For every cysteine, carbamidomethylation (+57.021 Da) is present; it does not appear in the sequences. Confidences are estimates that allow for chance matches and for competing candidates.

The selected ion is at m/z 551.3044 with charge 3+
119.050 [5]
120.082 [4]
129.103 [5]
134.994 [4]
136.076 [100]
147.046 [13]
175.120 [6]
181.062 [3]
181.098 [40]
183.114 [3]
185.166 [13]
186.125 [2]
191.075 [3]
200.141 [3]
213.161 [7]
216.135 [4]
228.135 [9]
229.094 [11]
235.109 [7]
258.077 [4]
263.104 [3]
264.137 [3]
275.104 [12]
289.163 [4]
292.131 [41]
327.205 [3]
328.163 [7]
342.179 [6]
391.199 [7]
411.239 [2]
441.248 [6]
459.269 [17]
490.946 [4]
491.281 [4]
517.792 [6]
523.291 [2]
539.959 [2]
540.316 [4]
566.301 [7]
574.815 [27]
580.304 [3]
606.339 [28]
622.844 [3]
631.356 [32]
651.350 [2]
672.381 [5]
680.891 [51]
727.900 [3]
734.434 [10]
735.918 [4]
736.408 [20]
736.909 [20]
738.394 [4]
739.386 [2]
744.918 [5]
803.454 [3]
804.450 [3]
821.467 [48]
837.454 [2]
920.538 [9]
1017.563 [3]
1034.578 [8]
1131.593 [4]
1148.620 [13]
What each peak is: 175.120 is y1, 289.163 is y2, 459.269 is y4, 606.339 is y5, 734.434 is y6, 821.467 is y7, 411.239 is y7²⁺, 920.538 is y8, 1034.578 is y9, 517.792 is y9²⁺, 1148.620 is y10, 574.815 is y10²⁺, 631.356 is y11²⁺, 680.891 is y12²⁺, 744.918 is y13²⁺, 292.131 is b2, 391.199 is b3, 803.454 is y7-H2O, 1131.593 is y10-NH3, 566.301 is y10-NH3²⁺, 622.844 is y11-NH3²⁺, 672.381 is y12-NH3²⁺, 735.918 is y13-H2O²⁺, 736.408 is y13-NH3²⁺, 275.104 is b2-NH3, 264.137 is a2, 185.166 is int VI-CO, 200.141 is int QV-CO, 213.161 is int VI, 216.135 is int SK, 228.135 is int QV, 229.094 is int NN, 327.205 is int VIN, 328.163 is int NNV, 342.179 is int INN, 441.248 is int VINN, 120.082 is immonium F, 136.076 is immonium Y, 736.909 is y13-NH3²⁺ 13C
Top candidate: YQVINNVSKFGINR - very high
Monoisotopic mass: 1650.8842 Da
Explained intensity: 81%
Bond coverage: 12 of 13
Source protein: Anoctamin-6 (ANO6, Q4KMQ2)
Protein positions: 221-234
Species: Homo sapiens
Residues the ladder does not order: G11-I12

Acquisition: Sample: Homo sapiens. Digestion: trypsin. Note that fragmentation was by HCD.